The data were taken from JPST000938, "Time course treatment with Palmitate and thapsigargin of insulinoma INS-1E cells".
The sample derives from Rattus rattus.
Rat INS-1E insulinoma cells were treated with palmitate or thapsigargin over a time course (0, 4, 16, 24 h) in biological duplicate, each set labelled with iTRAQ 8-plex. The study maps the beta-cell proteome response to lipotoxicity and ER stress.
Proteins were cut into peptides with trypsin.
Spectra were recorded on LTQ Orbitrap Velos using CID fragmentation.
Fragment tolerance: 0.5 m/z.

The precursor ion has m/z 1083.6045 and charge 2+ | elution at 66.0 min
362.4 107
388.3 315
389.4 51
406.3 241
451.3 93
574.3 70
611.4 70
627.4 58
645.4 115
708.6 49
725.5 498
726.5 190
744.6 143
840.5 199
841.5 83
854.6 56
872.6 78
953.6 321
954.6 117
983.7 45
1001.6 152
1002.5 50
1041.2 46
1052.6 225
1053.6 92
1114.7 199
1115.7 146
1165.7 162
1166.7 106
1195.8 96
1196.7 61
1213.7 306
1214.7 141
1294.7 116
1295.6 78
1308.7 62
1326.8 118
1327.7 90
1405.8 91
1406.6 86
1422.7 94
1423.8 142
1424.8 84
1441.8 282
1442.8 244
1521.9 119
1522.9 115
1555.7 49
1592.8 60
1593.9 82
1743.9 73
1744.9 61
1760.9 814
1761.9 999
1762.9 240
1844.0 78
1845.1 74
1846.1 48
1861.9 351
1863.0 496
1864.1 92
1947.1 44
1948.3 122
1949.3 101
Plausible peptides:
#1 [iTRAQ8plex]-TPAAVQELVLDNC[Carbamidomethyl]K[iTRAQ8plex] | 0.99
Elemental formula: C80[13C]14H160N24[15N]2O29S; Monoisotopic mass: 2165.1976 Da; Explained intensity: 74%; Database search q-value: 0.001; From protein: Acidic leucine-rich nuclear phosphoprotein 32 family member B (Anp32b, Q9EST6); Location: 15-28; Stretches of unproven order: P2-A3
Labelled peaks: 406.3 b1, 451.3 y1, 574.3 b3, 611.4 y2, 627.4 b4-H2O, 645.4 b4, 725.5 y3, 744.6 b5, 840.5 y4, 841.5 y4 isotope, 854.6 b6-H2O, 872.6 b6, 953.6 y5, 954.6 y5 isotope, 983.7 b7-H2O, 1001.6 b7, 1002.5 b7 isotope, 1052.6 y6, 1053.6 y6 isotope, 1114.7 b8, 1115.7 b8 isotope, 1165.7 y7, 1166.7 y7 isotope, 1195.8 b9-H2O, 1213.7 b9, 1214.7 b9 isotope, 1294.7 y8, 1295.6 y8 isotope, 1308.7 b10-H2O, 1326.8 b10, 1327.7 b10 isotope, 1405.8 y9-NH3, 1406.6 y9-NH3 isotope, 1422.7 y9, 1423.8 b11-H2O, 1441.8 b11, 1442.8 b11 isotope, 1521.9 y10, 1522.9 y10 isotope, 1592.8 y11, 1743.9 y13-NH3, 1744.9 y13-NH3 isotope, 1760.9 y13, 1761.9 y13 isotope